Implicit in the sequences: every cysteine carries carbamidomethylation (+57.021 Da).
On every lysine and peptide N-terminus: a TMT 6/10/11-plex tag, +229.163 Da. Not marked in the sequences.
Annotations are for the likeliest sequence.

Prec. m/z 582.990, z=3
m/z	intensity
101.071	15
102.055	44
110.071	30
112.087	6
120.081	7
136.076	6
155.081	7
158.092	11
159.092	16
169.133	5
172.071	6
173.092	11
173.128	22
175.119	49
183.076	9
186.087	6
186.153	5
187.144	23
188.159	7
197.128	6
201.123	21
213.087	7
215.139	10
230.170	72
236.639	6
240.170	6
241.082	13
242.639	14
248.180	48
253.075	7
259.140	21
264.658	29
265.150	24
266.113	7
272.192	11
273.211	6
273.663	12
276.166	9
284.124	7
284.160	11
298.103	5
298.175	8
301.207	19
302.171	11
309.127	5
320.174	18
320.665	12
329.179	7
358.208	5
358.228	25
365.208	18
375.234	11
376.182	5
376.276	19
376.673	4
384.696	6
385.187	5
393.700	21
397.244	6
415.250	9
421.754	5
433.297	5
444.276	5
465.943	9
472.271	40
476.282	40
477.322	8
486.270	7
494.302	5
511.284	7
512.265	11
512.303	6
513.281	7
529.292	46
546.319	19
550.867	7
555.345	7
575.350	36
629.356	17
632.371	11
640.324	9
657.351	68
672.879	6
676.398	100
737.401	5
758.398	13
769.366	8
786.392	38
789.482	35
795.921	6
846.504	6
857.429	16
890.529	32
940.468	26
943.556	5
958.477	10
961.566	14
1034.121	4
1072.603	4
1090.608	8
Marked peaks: y1 at 175.12, y2 at 276.17, y3 at 375.23, y4 at 476.28, y5 at 575.35, y6 at 676.40, y7 at 789.48, y8 at 890.53, y9 at 961.57, y10 at 1090.61, b1 at 301.21, b2 at 358.23, b3 at 472.27, b4 at 529.29, b5 at 657.35, b6 at 786.39, b7 at 857.43, b8 at 958.48, y1-NH3 at 158.09, y2-NH3 at 259.14, y3-NH3 at 358.21, y9-H2O at 943.56, y10-H2O at 1072.60, b4-H2O at 511.28, b4-NH3 at 512.27, b5-NH3 at 640.32, b6-NH3 at 769.37, b8-H2O at 940.47, a1 at 273.21, a3 at 444.28, a5 at 629.36, a6 at 758.40, int AT-H2O at 155.08, int GN at 172.07, int AT at 173.09, int TV-CO at 173.13, int GQ at 186.09, int TI-CO at 187.14, int TI-H2O at 197.13, int TV at 201.12, int TI at 215.14, int TVT-H2O at 284.16, int TVT at 302.17, Imm-Q at 101.07, Imm-E at 102.06, Imm-R-NH3 at 112.09, tag ion at 230.17
Best hit: AGNGQEATITVTVTR
Match confidence: 0.99
PTMs: only the fixed ones; Formula: C70[13C]4H128N21[15N]O26; Calculated monoisotopic mass: 1745.9475 Da; Intensity explained: 65%; Backbone bonds with an ion: 14 of 14; Measured neutral mass: 1745.948 Da; Stretches of unproven order: none

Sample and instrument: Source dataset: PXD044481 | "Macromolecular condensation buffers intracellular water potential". Organism of origin: Mus musculus. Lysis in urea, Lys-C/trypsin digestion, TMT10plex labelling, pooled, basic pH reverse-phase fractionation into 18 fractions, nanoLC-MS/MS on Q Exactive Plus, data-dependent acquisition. Experimental condition: material: primary lung fibroblasts; tmt channels: control, hypoosmotic, hyperosmotic, low temperature, high temperature (duplicates) mixed in one run. The digest was prepared with trypsin. Frag. method: HCD.